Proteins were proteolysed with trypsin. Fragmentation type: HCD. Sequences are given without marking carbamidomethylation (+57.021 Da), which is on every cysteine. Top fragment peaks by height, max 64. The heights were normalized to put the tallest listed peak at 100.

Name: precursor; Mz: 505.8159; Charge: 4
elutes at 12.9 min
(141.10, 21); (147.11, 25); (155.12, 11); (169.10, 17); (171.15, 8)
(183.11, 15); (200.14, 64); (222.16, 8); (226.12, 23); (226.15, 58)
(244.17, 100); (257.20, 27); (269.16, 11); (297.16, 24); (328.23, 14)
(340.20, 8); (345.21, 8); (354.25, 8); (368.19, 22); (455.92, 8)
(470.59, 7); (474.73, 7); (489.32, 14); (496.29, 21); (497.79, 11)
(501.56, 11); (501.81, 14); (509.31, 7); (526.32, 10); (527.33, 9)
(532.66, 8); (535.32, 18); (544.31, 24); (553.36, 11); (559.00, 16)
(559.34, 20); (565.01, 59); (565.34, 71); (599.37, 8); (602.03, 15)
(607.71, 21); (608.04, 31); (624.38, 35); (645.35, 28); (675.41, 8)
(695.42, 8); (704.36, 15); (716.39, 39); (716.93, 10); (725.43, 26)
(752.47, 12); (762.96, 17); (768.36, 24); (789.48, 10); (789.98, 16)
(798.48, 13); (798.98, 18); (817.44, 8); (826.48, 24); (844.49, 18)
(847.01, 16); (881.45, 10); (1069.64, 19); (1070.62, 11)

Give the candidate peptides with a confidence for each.
AKKPAGAAKKPKKATGAATPK
Confidence: almost certain, 99%

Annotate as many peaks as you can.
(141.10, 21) int(PA-28); (147.11, 25) y1; (155.12, 11) ?; (169.10, 17) int(PA); (171.15, 8) ?
(183.11, 15) b2-17; (200.14, 64) b2; (222.16, 8) ?; (226.12, 23) int(PAG); (226.15, 58) y2-18
(244.17, 100) y2; (257.20, 27) int(KK); (269.16, 11) ?; (297.16, 24) int(PAGA); (328.23, 14) b3
(340.20, 8) ?; (345.21, 8) y3; (354.25, 8) int(KKP); (368.19, 22) int(PAGAA); (455.92, 8) ?
(470.59, 7) ?; (474.73, 7) ?; (489.32, 14) ?; (496.29, 21) int(PAGAAK); (497.79, 11) ?
(501.56, 11) p-17(4+); (501.81, 14) p-17(4+) isotope; (509.31, 7) ?; (526.32, 10) y11-18(2+); (527.33, 9) ?
(532.66, 8) y17(3+); (535.32, 18) y11(2+); (544.31, 24) y6; (553.36, 11) ?; (559.00, 16) ?
(559.34, 20) ?; (565.01, 59) y18(3+); (565.34, 71) y18(3+) isotope; (599.37, 8) y12(2+); (602.03, 15) ?
(607.71, 21) y19(3+); (608.04, 31) y19(3+) isotope; (624.38, 35) b7; (645.35, 28) y7; (675.41, 8) ?
(695.42, 8) b8; (704.36, 15) ?; (716.39, 39) y8; (716.93, 10) ?; (725.43, 26) ?
(752.47, 12) ?; (762.96, 17) y16(2+); (768.36, 24) ?; (789.48, 10) y17-18(2+); (789.98, 16) y17-18(2+) isotope
(798.48, 13) y17(2+); (798.98, 18) y17(2+) isotope; (817.44, 8) ?; (826.48, 24) y9-18; (844.49, 18) y9
(847.01, 16) y18(2+); (881.45, 10) ?; (1069.64, 19) y11; (1070.62, 11) ?

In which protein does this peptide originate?
Histone H1.4 (H1-4, P10412), residues 128 to 148.

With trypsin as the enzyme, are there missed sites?
Yes; the enzyme missed 4, after K2, K9, K12 and K13.

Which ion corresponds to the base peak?
The peak at m/z 244.17 comes from y2, that is, the last 2 residues (PK), charge 1+.

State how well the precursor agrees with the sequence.
The theoretical value, m/z 505.8152, yields a relative error of +1.4 ppm.